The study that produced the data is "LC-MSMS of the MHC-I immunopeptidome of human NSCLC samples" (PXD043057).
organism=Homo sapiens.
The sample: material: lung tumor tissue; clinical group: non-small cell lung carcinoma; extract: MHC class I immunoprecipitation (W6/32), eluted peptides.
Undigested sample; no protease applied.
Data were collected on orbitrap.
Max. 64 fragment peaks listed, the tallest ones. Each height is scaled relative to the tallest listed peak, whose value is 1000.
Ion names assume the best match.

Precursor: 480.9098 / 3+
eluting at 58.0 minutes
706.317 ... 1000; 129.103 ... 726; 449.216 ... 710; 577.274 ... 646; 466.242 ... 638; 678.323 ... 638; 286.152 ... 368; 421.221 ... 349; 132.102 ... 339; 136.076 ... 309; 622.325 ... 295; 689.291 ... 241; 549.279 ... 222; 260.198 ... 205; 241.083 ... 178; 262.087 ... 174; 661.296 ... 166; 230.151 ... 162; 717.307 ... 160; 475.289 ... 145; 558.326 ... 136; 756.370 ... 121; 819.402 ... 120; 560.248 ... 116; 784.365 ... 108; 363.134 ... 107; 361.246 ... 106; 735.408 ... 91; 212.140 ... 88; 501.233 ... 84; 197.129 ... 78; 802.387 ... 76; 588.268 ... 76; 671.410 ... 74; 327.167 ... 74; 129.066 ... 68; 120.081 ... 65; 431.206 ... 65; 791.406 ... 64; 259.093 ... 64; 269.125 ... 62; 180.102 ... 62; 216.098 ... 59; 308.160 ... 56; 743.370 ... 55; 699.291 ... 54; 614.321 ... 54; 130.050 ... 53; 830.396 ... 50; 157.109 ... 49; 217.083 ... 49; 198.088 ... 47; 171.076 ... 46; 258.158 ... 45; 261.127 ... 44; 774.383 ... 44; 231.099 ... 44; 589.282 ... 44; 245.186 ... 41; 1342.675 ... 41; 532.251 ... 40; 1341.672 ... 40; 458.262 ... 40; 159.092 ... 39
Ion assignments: y1 132.102; y2 260.198; y3 361.246; y4 475.289; y5 622.325; y6 735.408; b2 286.152; b3 449.216; b4 577.274; b5 706.317; b6 819.402; y4-NH3 458.262; y5-CH4SO 558.326; y6-CH4SO 671.410; b2-NH3 269.125; b3-H2O 431.206; b4-NH3 560.248; b5-NH3 689.291; a2 258.158; a3 421.221; a4 549.279; a5 678.323; a6 791.406; int(NT-H2O) 198.088; int(TK-H2O) 212.140; int(NT) 216.098; int(TK) 230.151; int(LM(ox)) 261.127; int(M(ox)N) 262.087; int(M(ox)NT) 363.134; immonium Y 136.076
Potential peptides:
- REYQELM(ox)NTKL (secure)
Modified residues: oxidation on M7
Monoisotopic mass: 1439.7079 Da
Share of listed intensity explained: 67%
Backbone bonds with an ion: 9 of 10
Source protein: Keratin, type II cytoskeletal 5 (KRT5, P13647)
Residues: 451-461